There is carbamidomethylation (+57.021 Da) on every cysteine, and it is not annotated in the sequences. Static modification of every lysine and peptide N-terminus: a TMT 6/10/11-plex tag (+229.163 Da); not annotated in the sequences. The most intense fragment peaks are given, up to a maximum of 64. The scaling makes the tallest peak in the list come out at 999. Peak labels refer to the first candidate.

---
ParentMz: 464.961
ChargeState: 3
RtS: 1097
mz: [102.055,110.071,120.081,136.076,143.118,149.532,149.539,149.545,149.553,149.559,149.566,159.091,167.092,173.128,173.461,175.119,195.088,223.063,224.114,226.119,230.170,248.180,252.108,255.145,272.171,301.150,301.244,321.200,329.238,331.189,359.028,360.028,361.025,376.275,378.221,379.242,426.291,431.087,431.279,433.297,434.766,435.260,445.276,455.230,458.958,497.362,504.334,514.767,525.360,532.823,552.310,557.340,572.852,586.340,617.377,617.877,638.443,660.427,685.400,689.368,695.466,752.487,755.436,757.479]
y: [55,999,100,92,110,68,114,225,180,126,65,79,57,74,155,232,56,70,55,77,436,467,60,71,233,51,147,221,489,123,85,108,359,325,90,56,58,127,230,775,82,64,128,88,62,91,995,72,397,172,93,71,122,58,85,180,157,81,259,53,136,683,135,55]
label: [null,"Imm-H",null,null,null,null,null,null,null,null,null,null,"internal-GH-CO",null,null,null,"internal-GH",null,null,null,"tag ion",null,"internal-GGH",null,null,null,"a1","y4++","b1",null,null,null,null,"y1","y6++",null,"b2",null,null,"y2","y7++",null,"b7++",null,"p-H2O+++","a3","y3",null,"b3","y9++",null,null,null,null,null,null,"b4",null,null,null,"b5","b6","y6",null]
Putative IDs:
- VPVIGGHAGK (0.99)
Molecular formula: C58[13C]8H111N15[15N]2O15; Share of listed intensity explained: 57%; Backbone bonds with an ion: 9 of 9; Observed mass: 1391.861 Da; Cleavage: one end was not made by the enzyme

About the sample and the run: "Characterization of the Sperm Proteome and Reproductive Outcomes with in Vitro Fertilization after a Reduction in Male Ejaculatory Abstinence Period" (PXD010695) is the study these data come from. Sample origin: Homo sapiens. Conditions of this sample: material: sperm from semen; clinical group: normal. The protein sample was treated with trypsin for digestion. Fragmentation: HCD; instrument: Orbitrap Fusion.